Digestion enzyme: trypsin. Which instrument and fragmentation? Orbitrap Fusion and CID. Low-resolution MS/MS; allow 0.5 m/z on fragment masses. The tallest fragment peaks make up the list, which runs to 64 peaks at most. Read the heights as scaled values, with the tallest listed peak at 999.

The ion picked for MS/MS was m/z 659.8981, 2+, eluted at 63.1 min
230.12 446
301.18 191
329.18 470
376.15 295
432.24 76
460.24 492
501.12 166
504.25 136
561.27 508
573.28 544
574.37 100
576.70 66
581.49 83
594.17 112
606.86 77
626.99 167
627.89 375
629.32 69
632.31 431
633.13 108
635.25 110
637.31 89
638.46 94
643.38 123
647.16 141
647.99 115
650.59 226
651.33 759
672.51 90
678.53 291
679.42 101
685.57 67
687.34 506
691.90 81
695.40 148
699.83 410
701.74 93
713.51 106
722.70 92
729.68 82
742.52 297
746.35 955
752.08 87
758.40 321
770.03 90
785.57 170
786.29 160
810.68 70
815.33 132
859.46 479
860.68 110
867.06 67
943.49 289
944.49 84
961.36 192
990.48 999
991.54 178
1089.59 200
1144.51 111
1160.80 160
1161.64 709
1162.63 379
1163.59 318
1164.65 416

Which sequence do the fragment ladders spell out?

Precursor m/z = 659.8981, charge = 2+, neutral mass = 1317.782 Da.

From a start of water plus a proton (19.018), the y ions read from the C-terminal end:
y1 376.15: +357.13 = K(+229.16)
y2 504.25: +128.10 = Q
y3 561.27: +57.02 = G
y4 632.31: +71.04 = A
y5 746.35: +114.04 = N
y6 859.46: +113.11 = L/I
y7 990.48: +131.02 = M
The last y ion falls 328.31 short of MH+, which corresponds to V with the terminal +229.16

b series, N-terminal end first, starting from the mass of a proton (1.007):
b1 329.18: +328.17 = V with the terminal +229.16
b2 460.24: +131.06 = M
b3 573.28: +113.04 = L/I
b4 687.34: +114.06 = N
b5 758.40: +71.06 = A
b6 815.33: +56.93 = G
b7 943.49: +128.16 = Q
Last b ion to MH+ minus water: 357.29 = K(+229.16)

The peptide that matches is [TMT6plex]-VMLNAGQK[TMT6plex], with a calculated mass of 1317.784 Da. The masses do not tell L from I, so that choice is not read from the ladders.

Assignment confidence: 99%
Labelled peaks: a1 (301.18), b1 (329.18), y1 (376.15), a2 (432.24), b2 (460.24), y2 (504.25), y3 (561.27), b3 (573.28), b3 isotope (574.37), y4 (632.31), y4 isotope (633.13), b4 (687.34), y5 (746.35), b5 (758.40), b6 (815.33), y6 (859.46), b7 (943.49), b7 isotope (944.49), y7 (990.48), y7 isotope (991.54)